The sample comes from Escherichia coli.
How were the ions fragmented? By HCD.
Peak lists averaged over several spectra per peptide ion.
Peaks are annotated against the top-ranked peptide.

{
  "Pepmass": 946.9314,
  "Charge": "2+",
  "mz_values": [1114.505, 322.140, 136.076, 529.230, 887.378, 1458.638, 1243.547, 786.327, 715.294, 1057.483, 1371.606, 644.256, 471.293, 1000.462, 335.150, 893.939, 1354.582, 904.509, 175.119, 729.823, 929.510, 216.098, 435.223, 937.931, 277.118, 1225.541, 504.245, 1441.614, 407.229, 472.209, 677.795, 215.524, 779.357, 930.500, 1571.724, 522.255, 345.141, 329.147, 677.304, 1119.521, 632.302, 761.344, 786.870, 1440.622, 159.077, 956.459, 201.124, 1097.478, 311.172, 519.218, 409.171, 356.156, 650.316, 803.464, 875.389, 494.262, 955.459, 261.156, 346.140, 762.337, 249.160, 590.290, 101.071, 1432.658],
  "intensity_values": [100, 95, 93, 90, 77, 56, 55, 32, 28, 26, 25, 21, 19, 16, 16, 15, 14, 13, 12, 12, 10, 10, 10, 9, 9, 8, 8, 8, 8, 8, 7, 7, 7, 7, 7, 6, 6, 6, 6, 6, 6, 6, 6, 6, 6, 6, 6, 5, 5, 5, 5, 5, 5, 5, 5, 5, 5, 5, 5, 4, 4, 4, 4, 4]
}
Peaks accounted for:
y(1): 175.119
y(2): 335.150
y(3): 472.209
y(4): 529.230
y(5): 644.256
y(6): 715.294
y(7): 786.327
y(8): 887.378
y(9): 1000.462
y(10): 1057.483
y(11): 1114.505
y(12): 1243.547
y(13): 1371.606
y(14): 1458.638
y(14)^2+: 729.823
y(15): 1571.724
b(2): 159.077
b(3): 322.140
b(4): 435.223
b(5): 522.255
b(6): 650.316
b(7): 779.357
y(11)-NH3: 1097.478
y(12)-H2O: 1225.541
y(13)-NH3: 1354.582
y(13)-H2O^2+: 677.304
y(13)-NH3^2+: 677.795
y(14)-H2O: 1440.622
y(14)-NH3: 1441.614
b(5)-H2O: 504.245
b(6)-H2O: 632.302
b(7)-H2O: 761.344
b(7)-NH3: 762.337
b(9)-H2O: 875.389
a(4): 407.229
a(5): 494.262
prec-H2O^2+: 937.931
internal-LS: 201.124
internal-SQ: 216.098
internal-SQE: 345.141
Q immonium: 101.071
Y immonium: 136.076
Proposed sequence: TGYLSQEGGITAADGHC(+57.02)R (99%)
Mods: carbamidomethylation on C17 | Calculated mass: 1891.8483 Da | Explained intensity: 86% | Order not shown by the fragments: T1-G2